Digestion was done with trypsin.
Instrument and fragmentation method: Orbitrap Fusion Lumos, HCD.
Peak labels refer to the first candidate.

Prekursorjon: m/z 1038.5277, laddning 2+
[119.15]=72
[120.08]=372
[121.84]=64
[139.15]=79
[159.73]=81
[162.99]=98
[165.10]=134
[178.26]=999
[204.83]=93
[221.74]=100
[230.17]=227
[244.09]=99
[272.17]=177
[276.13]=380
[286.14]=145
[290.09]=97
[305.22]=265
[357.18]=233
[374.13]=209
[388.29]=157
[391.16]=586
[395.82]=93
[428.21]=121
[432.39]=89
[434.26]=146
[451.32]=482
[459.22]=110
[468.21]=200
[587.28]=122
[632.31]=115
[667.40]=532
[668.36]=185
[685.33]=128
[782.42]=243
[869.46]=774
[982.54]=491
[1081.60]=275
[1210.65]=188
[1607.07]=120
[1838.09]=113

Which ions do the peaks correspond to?
y1 = 451.32, y3 = 667.40, y4 = 782.42, y5 = 869.46, y6 = 982.54, y7 = 1081.60, y8 = 1210.65, b2 = 276.13, b3 = 391.16, b6 = 632.31, b3-NH3 = 374.13, b7-H2O = 685.33, internal QD = 244.09, internal DLG = 286.14, internal QDL = 357.18, imm F = 120.08, whole tag = 305.22

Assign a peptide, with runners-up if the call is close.
FQDLGAAYEVLSDSEK(+304.21)
Estimated confidence: almost certain, 99%
Alternatives: n/a